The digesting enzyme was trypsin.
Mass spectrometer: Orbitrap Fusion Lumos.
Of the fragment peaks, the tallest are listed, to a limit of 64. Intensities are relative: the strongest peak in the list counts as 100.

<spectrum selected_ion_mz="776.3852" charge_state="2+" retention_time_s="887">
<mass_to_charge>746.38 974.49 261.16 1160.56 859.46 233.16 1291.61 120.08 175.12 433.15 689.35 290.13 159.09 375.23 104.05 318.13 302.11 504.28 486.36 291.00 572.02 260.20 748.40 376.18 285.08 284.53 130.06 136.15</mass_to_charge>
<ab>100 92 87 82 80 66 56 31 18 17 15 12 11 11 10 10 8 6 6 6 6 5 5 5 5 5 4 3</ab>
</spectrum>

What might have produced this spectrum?
FLMWDIGGQESLR (0.99)

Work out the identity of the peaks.
* 175.12 = y1
* 375.23 = y3
* 504.28 = y4
* 689.35 = y6
* 746.38 = y7
* 859.46 = y8
* 974.49 = y9
* 1160.56 = y10
* 1291.61 = y11
* 261.16 = b2
* 233.16 = a2
* 290.13 = int MW-CO
* 302.11 = int WD
* 318.13 = int MW
* 433.15 = int MWD
* 104.05 = imm(M)
* 120.08 = imm(F)
* 159.09 = imm(W)

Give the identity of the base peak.
The signal at m/z 746.38 is annotated y7: the last 7 residues (GGQESLR), charge 1+.

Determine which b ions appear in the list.
b2.

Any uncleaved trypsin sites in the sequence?
Count: 0.

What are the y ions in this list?
y1, y3, y4, y6, y7, y8, y9, y10 and y11.